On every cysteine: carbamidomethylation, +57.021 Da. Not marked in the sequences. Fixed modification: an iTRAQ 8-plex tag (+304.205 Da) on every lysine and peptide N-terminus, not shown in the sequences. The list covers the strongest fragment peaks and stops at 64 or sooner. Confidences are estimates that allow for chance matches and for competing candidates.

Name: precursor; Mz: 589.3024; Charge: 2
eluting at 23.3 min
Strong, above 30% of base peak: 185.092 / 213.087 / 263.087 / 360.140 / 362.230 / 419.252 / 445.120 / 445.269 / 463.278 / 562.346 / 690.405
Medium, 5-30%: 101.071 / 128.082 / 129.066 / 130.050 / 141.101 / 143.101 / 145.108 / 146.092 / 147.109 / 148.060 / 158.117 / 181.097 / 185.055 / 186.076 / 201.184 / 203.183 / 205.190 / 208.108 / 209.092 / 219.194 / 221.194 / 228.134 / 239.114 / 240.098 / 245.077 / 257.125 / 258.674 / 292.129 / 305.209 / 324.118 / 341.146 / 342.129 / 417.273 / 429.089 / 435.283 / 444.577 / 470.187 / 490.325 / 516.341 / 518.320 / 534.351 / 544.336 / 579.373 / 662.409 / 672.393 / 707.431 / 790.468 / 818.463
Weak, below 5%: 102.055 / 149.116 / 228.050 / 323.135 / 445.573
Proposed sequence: GTVQQPDE, 0.99
Modifications: only the fixed ones
Precursor error: -2.3 ppm
Explained intensity: 68%
Bonds covered: 7 of 7
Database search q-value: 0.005
Matched peaks: y1 148.060 | y2 263.087 | y3 360.140 | b1 362.230 | b2 463.278 | b3 562.346 | b4 690.405 | b5 818.463 | y1-H2O 130.050 | y2-H2O 245.077 | y3-H2O 342.129 | y4-H2O 470.187 | b2-H2O 445.269 | b3-H2O 544.336 | b4-H2O 672.393 | a2 435.283 | a3 534.351 | a4 662.409 | a5 790.468 | int(PD-CO) 185.092 | int(PD) 213.087 | int(VQ) 228.134 | int(QQ) 257.125 | int(QPD) 341.146 | immonium Q 101.071 | immonium E 102.055 | intact tag 305.209

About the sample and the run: Species sampled: Rattus rattus. Sample conditions: material: INS-1E insulinoma cells; strain: INS-1E. Proteolytic enzyme: trypsin. Instrument used: LTQ Orbitrap Velos. Fragmentation used: HCD.